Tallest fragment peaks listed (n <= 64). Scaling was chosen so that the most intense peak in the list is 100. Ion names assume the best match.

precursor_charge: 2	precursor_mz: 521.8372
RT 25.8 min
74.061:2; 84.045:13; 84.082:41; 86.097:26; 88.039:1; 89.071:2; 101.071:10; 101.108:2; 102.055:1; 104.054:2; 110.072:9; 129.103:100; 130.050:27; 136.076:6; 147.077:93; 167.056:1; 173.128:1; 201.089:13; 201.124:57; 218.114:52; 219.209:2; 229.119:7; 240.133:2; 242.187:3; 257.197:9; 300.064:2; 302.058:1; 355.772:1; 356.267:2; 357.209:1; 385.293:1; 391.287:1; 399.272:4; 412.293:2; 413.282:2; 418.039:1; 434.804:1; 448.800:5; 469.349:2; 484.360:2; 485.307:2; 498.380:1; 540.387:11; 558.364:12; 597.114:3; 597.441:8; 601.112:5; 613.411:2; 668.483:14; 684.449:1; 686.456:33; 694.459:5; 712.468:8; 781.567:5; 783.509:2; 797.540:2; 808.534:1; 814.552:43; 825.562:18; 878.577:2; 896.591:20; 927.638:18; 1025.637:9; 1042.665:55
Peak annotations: 147.077 y1, 218.114 y2, 558.364 y5, 686.456 y6, 814.552 y7, 927.638 y8, 229.119 b2, 357.209 b3, 485.307 b4, 613.411 b5, 712.468 b6, 825.562 b7, 413.282 b7++, 896.591 b8, 448.800 b8++, 130.050 y1-NH3, 201.089 y2-NH3, 399.272 y7-NH3++, 694.459 b6-H2O, 808.534 b7-NH3, 878.577 b8-H2O, 88.039 a1, 201.124 a2, 1042.665 prec, 242.187 internal-IK, 257.197 internal-KK, 356.267 internal-KKV, 385.293 internal-KKK, 412.293 internal-KVIA, 469.349 internal-KKVI, 484.360 internal-KKKV, 498.380 internal-IKKK, 84.045 immonium Q-NH3, 84.082 immonium K-NH3, 86.097 immonium L/I, 101.071 immonium Q, 101.108 immonium K
Possible identities: {"DIKKKVIAQ": "99%"}
Precursor error: +5.0 ppm
Share of listed intensity explained: 75%
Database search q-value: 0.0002
Taxon: Homo sapiens
Measured neutral mass: 1041.660 Da

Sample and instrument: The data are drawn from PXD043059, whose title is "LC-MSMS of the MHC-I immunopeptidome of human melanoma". The sample was obtained from Homo sapiens. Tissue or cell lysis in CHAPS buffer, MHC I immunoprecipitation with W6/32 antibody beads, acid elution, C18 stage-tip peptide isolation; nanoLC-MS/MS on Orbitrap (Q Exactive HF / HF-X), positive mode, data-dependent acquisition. Conditions of this sample: extract: MHC class I immunoprecipitated peptides. Note that the peptides were measured with no protease digestion.